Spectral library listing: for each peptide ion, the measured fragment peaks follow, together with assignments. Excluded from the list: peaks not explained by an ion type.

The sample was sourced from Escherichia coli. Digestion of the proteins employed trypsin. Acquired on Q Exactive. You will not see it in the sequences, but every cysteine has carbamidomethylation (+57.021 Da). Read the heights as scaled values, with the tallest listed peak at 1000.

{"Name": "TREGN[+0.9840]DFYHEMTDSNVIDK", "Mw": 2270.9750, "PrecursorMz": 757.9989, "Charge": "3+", "msms": {"202.082": [84, "int(SN)"], "217.082": [30, "int(TD)"], "239.114": [30, "int(HE-CO)"], "241.129": [92, "b2-NH3"], "244.129": [158, "y2-H2O"], "245.112": [39, "y2-NH3"], "249.096": [27, "int(HE-H2O)"], "258.155": [48, "b2"], "262.139": [1000, "y2"], "267.108": [172, "int(HE)"], "375.223": [425, "y3"], "416.176": [46, "int(DSNV)"], "474.290": [102, "y4"], "559.243": [282, "b5"], "561.237": [31, "b9^2+"], "625.758": [88, "b10^2+"], "674.273": [564, "b6"], "675.366": [131, "y6"], "790.392": [106, "y7"], "821.342": [385, "b7"], "891.449": [236, "y8"], "899.849": [127, "b15^2+"], "956.410": [345, "a8"], "984.404": [977, "b8"], "1022.485": [418, "y9"], "1121.466": [122, "b9"], "1133.505": [35, "y10-H2O"], "1151.520": [372, "y10"], "1288.594": [105, "y11"]}}
Probability: 95%